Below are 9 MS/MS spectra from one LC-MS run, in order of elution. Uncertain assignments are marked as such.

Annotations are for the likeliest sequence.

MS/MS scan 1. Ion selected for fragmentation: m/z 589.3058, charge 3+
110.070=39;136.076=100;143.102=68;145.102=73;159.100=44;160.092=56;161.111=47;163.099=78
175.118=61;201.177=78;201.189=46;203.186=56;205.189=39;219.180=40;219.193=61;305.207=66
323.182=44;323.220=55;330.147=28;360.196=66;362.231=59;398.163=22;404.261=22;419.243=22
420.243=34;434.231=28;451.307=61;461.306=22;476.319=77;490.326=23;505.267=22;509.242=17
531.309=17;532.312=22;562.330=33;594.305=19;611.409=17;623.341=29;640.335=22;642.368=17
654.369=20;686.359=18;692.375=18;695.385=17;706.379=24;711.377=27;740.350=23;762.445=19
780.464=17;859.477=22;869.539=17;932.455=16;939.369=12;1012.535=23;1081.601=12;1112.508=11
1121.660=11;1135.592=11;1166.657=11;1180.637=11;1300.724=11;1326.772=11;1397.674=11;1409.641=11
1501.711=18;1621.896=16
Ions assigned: none made
Peptide: not identified
Neutral mass: 1764.896 Da

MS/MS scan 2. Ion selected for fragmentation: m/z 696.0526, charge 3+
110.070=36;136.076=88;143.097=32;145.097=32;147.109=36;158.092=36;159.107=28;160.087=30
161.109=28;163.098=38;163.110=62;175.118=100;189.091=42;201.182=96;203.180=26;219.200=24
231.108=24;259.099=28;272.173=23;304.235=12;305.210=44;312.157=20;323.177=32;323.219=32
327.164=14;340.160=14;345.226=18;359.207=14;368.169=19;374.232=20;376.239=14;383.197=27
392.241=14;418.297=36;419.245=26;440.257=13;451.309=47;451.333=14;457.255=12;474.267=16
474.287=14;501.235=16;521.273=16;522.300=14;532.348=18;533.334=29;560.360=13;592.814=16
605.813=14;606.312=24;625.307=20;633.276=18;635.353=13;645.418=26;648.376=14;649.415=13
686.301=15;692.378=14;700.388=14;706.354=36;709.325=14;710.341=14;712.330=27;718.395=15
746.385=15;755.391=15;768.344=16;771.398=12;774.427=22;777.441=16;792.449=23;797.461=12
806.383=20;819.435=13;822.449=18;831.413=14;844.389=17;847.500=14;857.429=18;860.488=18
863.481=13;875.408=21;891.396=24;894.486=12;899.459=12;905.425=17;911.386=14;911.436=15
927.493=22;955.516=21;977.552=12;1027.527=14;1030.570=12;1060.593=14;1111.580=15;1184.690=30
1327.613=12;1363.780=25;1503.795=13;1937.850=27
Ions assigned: none made
Peptide: unknown
Neutral mass: 2085.136 Da

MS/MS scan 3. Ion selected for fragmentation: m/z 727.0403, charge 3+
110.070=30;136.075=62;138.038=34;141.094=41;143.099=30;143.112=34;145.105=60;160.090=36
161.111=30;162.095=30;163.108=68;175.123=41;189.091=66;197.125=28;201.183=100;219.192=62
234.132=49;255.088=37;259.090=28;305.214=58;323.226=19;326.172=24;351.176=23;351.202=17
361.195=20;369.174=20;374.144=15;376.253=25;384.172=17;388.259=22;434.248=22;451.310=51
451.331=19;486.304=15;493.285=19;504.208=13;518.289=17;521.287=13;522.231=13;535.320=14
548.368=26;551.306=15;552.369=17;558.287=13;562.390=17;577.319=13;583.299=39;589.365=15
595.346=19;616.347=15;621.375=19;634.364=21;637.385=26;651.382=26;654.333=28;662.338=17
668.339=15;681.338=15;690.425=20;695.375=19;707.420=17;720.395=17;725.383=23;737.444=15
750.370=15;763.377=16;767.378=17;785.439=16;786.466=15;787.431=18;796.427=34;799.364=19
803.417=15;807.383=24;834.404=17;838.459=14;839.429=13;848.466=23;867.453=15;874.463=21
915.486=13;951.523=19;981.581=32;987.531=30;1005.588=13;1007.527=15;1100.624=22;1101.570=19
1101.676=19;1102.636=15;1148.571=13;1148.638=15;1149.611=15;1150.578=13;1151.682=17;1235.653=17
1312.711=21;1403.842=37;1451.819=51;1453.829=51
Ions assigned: none made
Peptide: unidentified
Neutral mass: 2178.099 Da

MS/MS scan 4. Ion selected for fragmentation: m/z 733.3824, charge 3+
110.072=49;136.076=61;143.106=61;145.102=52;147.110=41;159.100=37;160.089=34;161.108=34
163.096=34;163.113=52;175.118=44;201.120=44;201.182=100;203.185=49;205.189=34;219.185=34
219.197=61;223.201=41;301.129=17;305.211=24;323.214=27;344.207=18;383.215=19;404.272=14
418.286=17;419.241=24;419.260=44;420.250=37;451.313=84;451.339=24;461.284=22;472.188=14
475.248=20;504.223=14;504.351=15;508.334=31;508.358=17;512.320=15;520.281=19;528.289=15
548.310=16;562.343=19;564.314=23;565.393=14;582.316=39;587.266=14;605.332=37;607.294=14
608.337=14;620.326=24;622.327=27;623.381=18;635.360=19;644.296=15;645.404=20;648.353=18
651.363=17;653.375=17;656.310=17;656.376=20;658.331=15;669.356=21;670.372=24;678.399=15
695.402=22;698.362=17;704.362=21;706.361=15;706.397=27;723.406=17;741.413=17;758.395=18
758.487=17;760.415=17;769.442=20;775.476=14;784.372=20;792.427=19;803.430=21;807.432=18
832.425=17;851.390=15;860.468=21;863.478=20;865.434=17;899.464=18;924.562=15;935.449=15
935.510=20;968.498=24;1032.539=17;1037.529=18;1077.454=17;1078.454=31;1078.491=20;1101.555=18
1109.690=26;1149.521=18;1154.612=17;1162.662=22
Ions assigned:
imm(Y) 136.076
b1 419.260
y1 451.313
y2 508.334
b2-H2O 564.314
b2 582.316
b3 669.356
b4 832.425
b6 1078.491
b7 1149.521
Peptide: [iTRAQ8plex]-NYSYMDAVTNNLGK[iTRAQ8plex] - 60%
Neutral mass: 2197.125 Da

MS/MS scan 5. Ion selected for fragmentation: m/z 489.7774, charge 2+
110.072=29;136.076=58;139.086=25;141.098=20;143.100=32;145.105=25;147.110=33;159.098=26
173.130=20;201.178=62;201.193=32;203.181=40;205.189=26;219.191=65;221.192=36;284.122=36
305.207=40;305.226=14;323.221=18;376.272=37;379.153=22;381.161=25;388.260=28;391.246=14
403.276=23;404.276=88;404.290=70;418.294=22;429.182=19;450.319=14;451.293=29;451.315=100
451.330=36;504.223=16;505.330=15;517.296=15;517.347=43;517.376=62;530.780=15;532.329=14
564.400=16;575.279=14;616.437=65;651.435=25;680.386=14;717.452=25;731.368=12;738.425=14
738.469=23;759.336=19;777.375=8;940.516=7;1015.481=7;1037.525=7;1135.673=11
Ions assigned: none made
Peptide: not identified
Neutral mass: 977.540 Da

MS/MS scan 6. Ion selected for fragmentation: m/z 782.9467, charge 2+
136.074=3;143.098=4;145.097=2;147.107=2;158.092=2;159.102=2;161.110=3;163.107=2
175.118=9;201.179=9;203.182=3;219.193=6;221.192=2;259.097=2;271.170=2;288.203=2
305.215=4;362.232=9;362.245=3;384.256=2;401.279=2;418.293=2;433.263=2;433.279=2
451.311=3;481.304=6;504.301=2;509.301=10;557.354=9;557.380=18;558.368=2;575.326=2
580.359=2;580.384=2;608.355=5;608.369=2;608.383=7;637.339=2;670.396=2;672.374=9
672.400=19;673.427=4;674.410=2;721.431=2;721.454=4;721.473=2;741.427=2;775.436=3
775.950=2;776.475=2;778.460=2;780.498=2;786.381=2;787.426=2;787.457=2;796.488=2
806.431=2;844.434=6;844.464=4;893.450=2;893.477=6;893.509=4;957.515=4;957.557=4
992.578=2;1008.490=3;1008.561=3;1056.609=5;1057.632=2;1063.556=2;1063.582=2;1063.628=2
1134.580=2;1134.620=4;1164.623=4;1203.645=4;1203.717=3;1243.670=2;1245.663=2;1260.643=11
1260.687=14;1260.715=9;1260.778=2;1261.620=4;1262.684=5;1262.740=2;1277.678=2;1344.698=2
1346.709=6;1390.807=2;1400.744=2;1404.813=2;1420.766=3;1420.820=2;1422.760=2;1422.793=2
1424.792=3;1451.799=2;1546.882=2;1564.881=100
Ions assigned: none made
Peptide: unassigned
Neutral mass: 1563.879 Da

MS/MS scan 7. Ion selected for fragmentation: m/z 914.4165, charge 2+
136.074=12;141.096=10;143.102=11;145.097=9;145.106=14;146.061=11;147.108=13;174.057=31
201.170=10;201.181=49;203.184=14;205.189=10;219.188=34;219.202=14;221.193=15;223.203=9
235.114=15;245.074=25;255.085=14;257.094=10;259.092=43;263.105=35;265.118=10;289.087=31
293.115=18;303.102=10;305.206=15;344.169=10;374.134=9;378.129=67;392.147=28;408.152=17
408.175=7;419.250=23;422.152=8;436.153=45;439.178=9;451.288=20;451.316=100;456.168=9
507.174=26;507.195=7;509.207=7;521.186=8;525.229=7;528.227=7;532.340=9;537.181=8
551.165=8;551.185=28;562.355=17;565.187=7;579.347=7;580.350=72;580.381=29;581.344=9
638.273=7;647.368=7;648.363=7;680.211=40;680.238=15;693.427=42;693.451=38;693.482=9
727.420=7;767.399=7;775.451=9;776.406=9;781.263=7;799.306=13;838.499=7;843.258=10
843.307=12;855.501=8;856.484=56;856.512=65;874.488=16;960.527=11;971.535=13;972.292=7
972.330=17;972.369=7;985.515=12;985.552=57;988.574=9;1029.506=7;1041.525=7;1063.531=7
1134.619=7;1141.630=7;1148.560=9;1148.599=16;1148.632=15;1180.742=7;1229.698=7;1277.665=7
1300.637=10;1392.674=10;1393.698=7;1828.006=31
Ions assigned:
imm(Y) 136.074
a1 146.061
b1 174.057
b2 289.087
FDE-H2O internal 374.134
DFD internal 378.129
FDE internal 392.147
a3 408.152
b3 436.153
y1 451.316
DFDE internal 507.174
DEYE internal 537.181
b4 551.185
y2-H2O 562.355
y2 580.350
b5 680.211
y3 693.451
y4-H2O 838.499
y4 856.512
b7 972.330
y5 985.552
y6 1148.599
y7 1277.665
y8 1392.674
Peptide: [Acetyl]-MDFDEYEYLEK[iTRAQ8plex] - 99%
Intensity explained: 43%
Neutral mass: 1826.818 Da
Stretches of unproven order: none

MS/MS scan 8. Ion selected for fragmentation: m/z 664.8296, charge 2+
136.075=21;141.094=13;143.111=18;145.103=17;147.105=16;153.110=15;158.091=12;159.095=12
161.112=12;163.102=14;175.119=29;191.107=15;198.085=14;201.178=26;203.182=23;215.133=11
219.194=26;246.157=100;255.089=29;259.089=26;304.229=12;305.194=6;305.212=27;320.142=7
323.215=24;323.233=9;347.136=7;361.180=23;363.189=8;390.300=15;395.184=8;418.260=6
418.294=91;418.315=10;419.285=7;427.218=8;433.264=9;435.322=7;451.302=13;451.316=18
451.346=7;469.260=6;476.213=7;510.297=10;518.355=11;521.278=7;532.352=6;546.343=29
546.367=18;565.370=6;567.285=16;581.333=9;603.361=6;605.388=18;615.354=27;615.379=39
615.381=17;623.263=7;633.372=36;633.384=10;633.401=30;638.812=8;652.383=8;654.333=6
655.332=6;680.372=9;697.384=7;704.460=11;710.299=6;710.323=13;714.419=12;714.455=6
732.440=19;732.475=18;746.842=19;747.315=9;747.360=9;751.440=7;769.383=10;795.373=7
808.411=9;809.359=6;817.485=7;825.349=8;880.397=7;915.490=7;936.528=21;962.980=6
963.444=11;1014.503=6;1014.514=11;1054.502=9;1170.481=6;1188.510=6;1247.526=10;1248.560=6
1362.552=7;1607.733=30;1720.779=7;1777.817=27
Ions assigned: none made
Peptide: no peptide assigned
Neutral mass: 1327.645 Da

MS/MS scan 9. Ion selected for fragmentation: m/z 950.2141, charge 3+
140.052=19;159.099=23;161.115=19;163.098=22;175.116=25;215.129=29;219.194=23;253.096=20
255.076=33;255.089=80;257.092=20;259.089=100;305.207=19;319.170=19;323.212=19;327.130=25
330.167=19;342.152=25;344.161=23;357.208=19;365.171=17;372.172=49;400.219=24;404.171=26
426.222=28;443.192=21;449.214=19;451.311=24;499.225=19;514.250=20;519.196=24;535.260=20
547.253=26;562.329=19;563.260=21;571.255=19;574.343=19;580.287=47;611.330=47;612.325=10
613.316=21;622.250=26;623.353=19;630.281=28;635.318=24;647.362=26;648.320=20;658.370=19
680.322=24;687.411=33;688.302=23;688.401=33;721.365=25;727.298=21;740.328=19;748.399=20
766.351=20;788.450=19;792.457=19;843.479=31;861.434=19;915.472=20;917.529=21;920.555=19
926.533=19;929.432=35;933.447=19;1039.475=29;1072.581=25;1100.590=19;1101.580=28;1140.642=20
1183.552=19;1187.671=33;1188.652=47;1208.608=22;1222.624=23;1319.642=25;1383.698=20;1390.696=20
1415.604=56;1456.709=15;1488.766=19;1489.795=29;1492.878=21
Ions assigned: none made
Peptide: no peptide assigned
Neutral mass: 2847.620 Da

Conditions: The sample was sourced from Arachis hypogaea. Recorded for this sample: run type: fraction series; material: shell; extract: high-pH reversed-phase peptide fraction; itraq channels: mixed treatment conditions. Digestion was done with trypsin. Data were collected on TripleTOF 5600.